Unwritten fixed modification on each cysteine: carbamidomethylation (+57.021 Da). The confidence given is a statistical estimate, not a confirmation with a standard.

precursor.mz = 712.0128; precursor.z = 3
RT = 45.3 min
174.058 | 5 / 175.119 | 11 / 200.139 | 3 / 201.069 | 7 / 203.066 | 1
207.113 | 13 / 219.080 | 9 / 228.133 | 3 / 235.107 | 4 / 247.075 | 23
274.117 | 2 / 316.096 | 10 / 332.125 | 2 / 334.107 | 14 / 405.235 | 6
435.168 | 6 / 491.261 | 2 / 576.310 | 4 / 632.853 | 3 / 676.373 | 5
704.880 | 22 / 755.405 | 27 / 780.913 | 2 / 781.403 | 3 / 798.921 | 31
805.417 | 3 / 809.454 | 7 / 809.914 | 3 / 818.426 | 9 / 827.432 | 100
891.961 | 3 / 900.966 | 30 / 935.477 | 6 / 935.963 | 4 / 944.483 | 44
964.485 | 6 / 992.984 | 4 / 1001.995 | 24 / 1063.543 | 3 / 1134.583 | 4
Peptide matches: {"MDSFGSTGSLAVGDRTYTIR": "99%"}
Modifications: none
Monoisotopic mass: 2133.0161 Da
Error: +0.2 ppm
Cleavages seen: 13 of 19
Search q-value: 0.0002
Protein's organism: Frankia alni
Observed mass: 2133.017 Da
Identified fragments:
174.058 | 5 [n/a] / 175.119 | 11 [y1] / 200.139 | 3 [n/a] / 201.069 | 7 [n/a] / 203.066 | 1 [int. DS]
207.113 | 13 [int. SF-CO] / 219.080 | 9 [a2] / 228.133 | 3 [int. AVG] / 235.107 | 4 [int. SF] / 247.075 | 23 [b2]
274.117 | 2 [n/a] / 316.096 | 10 [b3-H2O] / 332.125 | 2 [n/a] / 334.107 | 14 [b3] / 405.235 | 6 [y6²⁺]
435.168 | 6 [n/a] / 491.261 | 2 [y8²⁺] / 576.310 | 4 [y10²⁺] / 632.853 | 3 [y11²⁺] / 676.373 | 5 [y12²⁺]
704.880 | 22 [y13²⁺] / 755.405 | 27 [y14²⁺] / 780.913 | 2 [n/a] / 781.403 | 3 [n/a] / 798.921 | 31 [y15²⁺]
805.417 | 3 [n/a] / 809.454 | 7 [n/a] / 809.914 | 3 [n/a] / 818.426 | 9 [y16-H2O²⁺] / 827.432 | 100 [y16²⁺]
891.961 | 3 [y17-H2O²⁺] / 900.966 | 30 [y17²⁺] / 935.477 | 6 [y18-H2O²⁺] / 935.963 | 4 [y18-NH3²⁺] / 944.483 | 44 [y18²⁺]
964.485 | 6 [y8-NH3] / 992.984 | 4 [y19-H2O²⁺] / 1001.995 | 24 [y19²⁺] / 1063.543 | 3 [n/a] / 1134.583 | 4 [y10-NH3]

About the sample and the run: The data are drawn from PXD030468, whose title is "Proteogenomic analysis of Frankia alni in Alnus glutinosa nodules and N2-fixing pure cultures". The sample was obtained from Frankia alni. Experimental condition: strain: ACN14a. The protease here was trypsin. Instrument = Q Exactive HF.